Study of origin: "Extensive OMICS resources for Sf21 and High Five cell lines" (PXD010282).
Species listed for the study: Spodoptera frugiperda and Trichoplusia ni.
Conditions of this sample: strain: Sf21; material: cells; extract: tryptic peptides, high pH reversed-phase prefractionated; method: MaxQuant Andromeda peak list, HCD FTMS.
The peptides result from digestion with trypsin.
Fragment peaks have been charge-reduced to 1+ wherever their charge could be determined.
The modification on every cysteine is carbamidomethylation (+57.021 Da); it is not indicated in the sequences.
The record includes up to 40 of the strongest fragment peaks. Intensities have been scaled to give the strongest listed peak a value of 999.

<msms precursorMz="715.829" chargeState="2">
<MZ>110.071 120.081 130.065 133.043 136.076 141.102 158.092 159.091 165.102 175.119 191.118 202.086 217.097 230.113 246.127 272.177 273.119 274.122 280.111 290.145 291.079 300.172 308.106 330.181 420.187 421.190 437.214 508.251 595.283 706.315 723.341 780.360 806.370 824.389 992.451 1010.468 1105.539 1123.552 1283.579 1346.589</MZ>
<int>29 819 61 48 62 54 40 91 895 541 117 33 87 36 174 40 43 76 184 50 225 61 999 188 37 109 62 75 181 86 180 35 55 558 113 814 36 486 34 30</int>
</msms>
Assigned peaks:
* 175.119 = y1 +R
* 290.145 = y2 +D
* 437.214 = y3 +F
* 508.251 = y4 +A
* 595.283 = y5 +S
* 723.341 = y6 +Q
* 824.389 = y7 +T
* 1010.468 = y8 +W
* 1123.552 = y9 +I
* 1283.579 = y10 +C
* 308.106 = b2 +FC
* 421.190 = b3 +I
* 158.092 = y1-NH3
* 273.119 = y2-NH3
* 420.187 = y3-NH3
* 706.315 = y6-NH3
* 806.370 = y7-H2O
* 992.451 = y8-H2O
* 1105.539 = y9-H2O
* 280.111 = a2
* 230.113 = internal TQ
* 246.127 = internal CI-CO
* 272.177 = internal IW-CO
* 274.122 = internal CI
* 300.172 = internal IW
* 120.081 = F immonium
* 133.043 = C(cam) immonium
* 159.091 = W immonium
Proposed sequence: FCIWTQSAFDR
Estimated confidence: very strong, 99%
Modifications: only the fixed ones; Formula: C65H91N17O18S; Cleavages seen: 10 of 10; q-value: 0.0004; Taxon: Spodoptera frugiperda